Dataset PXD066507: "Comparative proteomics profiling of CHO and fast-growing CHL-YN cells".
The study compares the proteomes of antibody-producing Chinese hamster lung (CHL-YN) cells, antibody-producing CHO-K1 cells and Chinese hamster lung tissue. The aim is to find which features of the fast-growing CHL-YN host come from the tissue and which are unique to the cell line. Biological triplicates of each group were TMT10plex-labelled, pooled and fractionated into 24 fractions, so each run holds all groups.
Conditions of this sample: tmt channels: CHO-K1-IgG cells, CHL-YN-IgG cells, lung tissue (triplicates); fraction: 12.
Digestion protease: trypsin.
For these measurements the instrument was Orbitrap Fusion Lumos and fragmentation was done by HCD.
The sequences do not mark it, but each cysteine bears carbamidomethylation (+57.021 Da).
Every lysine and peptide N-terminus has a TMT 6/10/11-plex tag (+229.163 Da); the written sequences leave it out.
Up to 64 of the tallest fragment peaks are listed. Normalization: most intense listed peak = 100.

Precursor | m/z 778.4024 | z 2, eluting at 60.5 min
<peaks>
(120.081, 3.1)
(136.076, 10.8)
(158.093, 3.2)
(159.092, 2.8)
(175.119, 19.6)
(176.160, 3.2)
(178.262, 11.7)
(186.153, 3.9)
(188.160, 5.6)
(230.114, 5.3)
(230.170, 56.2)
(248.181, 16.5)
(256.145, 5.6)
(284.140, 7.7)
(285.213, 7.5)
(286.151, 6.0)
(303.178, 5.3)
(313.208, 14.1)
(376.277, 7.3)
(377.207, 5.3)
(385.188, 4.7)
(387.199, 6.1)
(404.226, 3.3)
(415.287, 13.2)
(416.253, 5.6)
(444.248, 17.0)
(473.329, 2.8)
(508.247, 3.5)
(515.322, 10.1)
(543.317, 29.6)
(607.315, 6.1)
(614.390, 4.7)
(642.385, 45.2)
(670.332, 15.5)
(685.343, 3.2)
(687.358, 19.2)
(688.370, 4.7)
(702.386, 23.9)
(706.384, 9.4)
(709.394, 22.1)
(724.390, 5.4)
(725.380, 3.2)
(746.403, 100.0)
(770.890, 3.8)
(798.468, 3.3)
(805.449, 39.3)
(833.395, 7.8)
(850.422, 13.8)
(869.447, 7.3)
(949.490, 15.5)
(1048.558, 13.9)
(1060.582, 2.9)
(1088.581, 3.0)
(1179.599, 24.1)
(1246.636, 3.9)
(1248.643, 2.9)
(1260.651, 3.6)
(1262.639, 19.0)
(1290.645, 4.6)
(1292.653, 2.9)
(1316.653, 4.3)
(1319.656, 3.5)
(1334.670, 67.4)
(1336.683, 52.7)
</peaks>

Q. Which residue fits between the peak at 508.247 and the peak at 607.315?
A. The gap equals 99.068 and corresponds to valine (V), which has a residue mass of 99.068.

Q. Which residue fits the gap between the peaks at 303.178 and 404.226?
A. Observed 101.048, residue mass 101.048, matched to threonine (T).

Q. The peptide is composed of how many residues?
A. 10 residues in total.

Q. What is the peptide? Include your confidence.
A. M[+15.9949]MVVYPWTQR, 0.99

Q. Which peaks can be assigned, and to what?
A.
136.076 → Y immonium
158.093 → y1-NH3
159.092 → W immonium
175.119 → y1
230.170 → tag ion
286.151 → y2-NH3
303.178 → y2
377.207 → b1
385.188 → int(PWT)
387.199 → y3-NH3
404.226 → y3
444.248 → b2-CH4SO
508.247 → b2
543.317 → b3-CH4SO
607.315 → b3
642.385 → b4-CH4SO
670.332 → y5-NH3
687.358 → y5
688.370 → b4-H2O
706.384 → b4
746.403 → parent-CH4SO(2+)
805.449 → b5-CH4SO
833.395 → y6-NH3
850.422 → y6
869.447 → b5
949.490 → y7
1048.558 → y8
1088.581 → b7-CH4SO
1179.599 → y9

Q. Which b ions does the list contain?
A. b1, b2, b3, b4 and b5.